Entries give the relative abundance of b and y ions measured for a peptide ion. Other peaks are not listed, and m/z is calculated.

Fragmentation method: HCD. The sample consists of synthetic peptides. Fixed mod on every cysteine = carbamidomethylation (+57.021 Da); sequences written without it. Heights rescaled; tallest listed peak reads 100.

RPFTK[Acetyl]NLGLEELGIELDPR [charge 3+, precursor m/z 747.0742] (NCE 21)
mz[254.161] = 2 b2
mz[272.172] = 74 y2
mz[371.708] = 2 y6 2+
mz[387.199] = 13 y3
mz[393.716] = 2 b6 2+
mz[450.259] = 5 b7 2+
mz[456.761] = 6 y8 2+
mz[478.769] = 10 b8 2+
mz[500.283] = 17 y4
mz[535.311] = 14 b9 2+
mz[599.833] = 34 b10 2+
mz[629.325] = 40 y5
mz[642.346] = 2 y11 2+
mz[664.354] = 100 b11 2+
mz[672.383] = 2 b5
mz[720.896] = 52 b12 2+
mz[727.398] = 2 y13 2+
mz[742.409] = 23 y6
mz[749.407] = 58 b13 2+
mz[786.426] = 5 b6
mz[799.431] = 98 y7
mz[805.949] = 19 b14 2+
mz[870.470] = 23 b15 2+
mz[899.510] = 8 b7
mz[912.515] = 19 y8
mz[927.012] = 7 b16 2+
mz[956.531] = 12 b8
mz[984.525] = 16 b17 2+
mz[1041.557] = 12 y9
mz[1069.615] = 13 b9
mz[1170.600] = 7 y10
mz[1198.658] = 6 b10
mz[1327.700] = 12 b11
mz[1340.706] = 2 y12
mz[1440.785] = 3 b12
mz[1497.806] = 3 b13

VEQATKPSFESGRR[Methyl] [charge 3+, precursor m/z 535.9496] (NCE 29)
mz[189.135] = 5 y1
mz[229.118] = 21 b2
mz[245.148] = 5 y4 2+
mz[357.177] = 9 b3
mz[426.720] = 1 y7 2+
mz[428.214] = 3 b4
mz[475.246] = 30 y8 2+
mz[489.289] = 2 y4
mz[539.294] = 15 y9 2+
mz[589.817] = 45 y10 2+
mz[625.336] = 76 y11 2+
mz[689.365] = 100 y12 2+
mz[753.887] = 27 y13 2+
mz[949.485] = 1 y8

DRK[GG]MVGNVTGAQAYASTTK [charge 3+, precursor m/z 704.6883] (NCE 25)
mz[147.113] = 6 y1
mz[349.208] = 6 y3
mz[435.222] = 6 y8 2+
mz[436.240] = 15 y4
mz[458.227] = 17 b7 2+
mz[499.251] = 19 y10 2+
mz[507.277] = 12 y5
mz[507.761] = 37 b8 2+
mz[549.775] = 26 y11 2+
mz[558.285] = 31 b9 2+
mz[586.796] = 11 b10 2+
mz[599.309] = 4 y12 2+
mz[622.314] = 22 b11 2+
mz[645.314] = 8 b4
mz[670.341] = 42 y6
mz[686.344] = 12 b12 2+
mz[721.862] = 15 b13 2+
mz[741.378] = 53 y7
mz[744.382] = 14 b5
mz[801.404] = 12 b6
mz[803.394] = 5 b14 2+
mz[838.912] = 6 b15 2+
mz[869.436] = 40 y8
mz[915.447] = 22 b7
mz[940.473] = 19 y9
mz[997.495] = 100 y10
mz[1014.515] = 26 b8
mz[1098.543] = 81 y11
mz[1115.563] = 8 b9
mz[1243.621] = 7 b11

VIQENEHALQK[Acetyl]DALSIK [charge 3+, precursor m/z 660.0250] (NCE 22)
mz[147.113] = 1 y1
mz[213.160] = 22 b2
mz[341.218] = 5 b3
mz[347.229] = 2 y3
mz[470.261] = 2 b4
mz[472.774] = 2 y8 2+
mz[517.767] = 2 b9 2+
mz[581.796] = 2 b10 2+
mz[633.364] = 2 y11 2+
mz[646.377] = 3 y6
mz[666.849] = 1 b11 2+
mz[724.362] = 2 b12 2+
mz[754.907] = 6 y13 2+
mz[759.881] = 2 b13 2+
mz[816.483] = 4 y7
mz[819.428] = 23 y14 2+
mz[883.458] = 100 y15 2+
mz[940.000] = 8 y16 2+
mz[944.541] = 2 y8

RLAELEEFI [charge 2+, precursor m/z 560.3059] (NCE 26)
mz[132.102] = 21 y1
mz[279.170] = 28 y2
mz[341.230] = 1 b3
mz[356.703] = 5 b6 2+
mz[421.224] = 8 b7 2+
mz[470.272] = 5 b4
mz[494.759] = 2 b8 2+
mz[583.356] = 11 b5
mz[712.399] = 22 b6
mz[841.441] = 100 b7
mz[988.510] = 42 b8